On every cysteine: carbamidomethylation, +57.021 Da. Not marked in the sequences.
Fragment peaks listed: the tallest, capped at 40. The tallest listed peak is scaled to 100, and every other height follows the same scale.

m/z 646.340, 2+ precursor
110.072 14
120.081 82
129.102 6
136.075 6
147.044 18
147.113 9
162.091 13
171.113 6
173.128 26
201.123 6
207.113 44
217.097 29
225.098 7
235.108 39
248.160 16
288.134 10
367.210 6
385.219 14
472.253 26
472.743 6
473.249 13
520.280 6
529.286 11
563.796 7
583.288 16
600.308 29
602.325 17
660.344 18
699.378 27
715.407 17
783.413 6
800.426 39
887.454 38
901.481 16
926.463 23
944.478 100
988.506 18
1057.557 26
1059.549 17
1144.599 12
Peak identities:
ion	m/z
y1+	147.113
y2+	248.160
y3+	385.219
y4+	472.253
y5+	600.308
y6+	699.378
y7+	800.426
y8+	887.454
y9+	944.478
y9++	472.743
y10+	1057.557
y10++	529.286
y11+	1144.599
b2+	235.108
y1-H2O+	129.102
y3-H2O+	367.210
y5-NH3+	583.288
y9-H2O+	926.463
y10-H2O++	520.280
y11-H2O++	563.796
b2-H2O+	217.097
a2+	207.113
int. LG	171.113
int. SL-CO	173.128
int. SL	201.123
int. SH	225.098
H immonium	110.072
F immonium	120.081
Call: FSLGSTVQSHTK - 90%
Theoretical neutral mass: 1290.6568 Da | Residues the ladder does not order: none

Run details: The origin of the sample is Homo sapiens. Fragmentation technique: HCD.